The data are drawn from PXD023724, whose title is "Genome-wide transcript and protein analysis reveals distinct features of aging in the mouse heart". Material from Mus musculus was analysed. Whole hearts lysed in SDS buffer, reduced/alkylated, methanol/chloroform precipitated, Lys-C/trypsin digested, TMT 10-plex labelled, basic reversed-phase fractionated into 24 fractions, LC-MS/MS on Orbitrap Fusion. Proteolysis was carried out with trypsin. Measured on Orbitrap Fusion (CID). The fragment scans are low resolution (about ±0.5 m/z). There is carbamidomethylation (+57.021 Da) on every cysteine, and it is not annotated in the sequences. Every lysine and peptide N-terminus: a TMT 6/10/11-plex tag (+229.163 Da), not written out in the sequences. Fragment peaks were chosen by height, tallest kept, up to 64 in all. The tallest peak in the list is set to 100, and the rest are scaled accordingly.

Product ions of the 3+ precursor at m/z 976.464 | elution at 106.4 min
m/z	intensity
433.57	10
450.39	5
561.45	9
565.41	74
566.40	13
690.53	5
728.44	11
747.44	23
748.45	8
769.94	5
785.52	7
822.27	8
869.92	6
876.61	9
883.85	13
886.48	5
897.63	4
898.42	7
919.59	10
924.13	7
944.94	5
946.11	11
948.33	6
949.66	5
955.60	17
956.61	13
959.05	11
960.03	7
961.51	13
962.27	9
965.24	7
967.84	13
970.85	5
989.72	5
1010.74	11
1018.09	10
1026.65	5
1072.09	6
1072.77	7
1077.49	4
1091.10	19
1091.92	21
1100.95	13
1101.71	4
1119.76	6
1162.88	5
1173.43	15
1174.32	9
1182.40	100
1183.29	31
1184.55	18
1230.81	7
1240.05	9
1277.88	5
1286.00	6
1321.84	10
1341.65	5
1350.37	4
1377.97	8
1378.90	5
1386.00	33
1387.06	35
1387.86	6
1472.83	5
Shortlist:
#1 GYDYGPQFQGICEATLEGEQGK + a sodium ion in place of a proton (+21.982 Da) (site open) - 0.90
Source protein: Fatty acid synthase (Fasn, P19096)
Position in protein: 999-1020
Protein's organism: Mus musculus
Matched peaks:
| m/z | ion |
|---|---|
| 433.57 | y2+ |
| 450.39 | b2+ |
| 561.45 | y3+ |
| 565.41 | b3+ |
| 566.40 | b3+ iso1 |
| 690.53 | y4+ |
| 728.44 | b4+ or b11++ |
| 747.44 | y5+ |
| 748.45 | y5+ iso1 |
| 785.52 | b5+ |
| 822.27 | y13++ |
| 898.42 | y6+ |
| 959.05 | b15++ |
| 1010.74 | b7+ |
| 1072.09 | y17++ |
| 1091.10 | b17++ |
| 1100.95 | y18++ |
| 1119.76 | b18++ |
| 1173.43 | y19-H2O++ |
| 1182.40 | y19++ |
| 1240.05 | y20++ |
| 1472.83 | y11+ |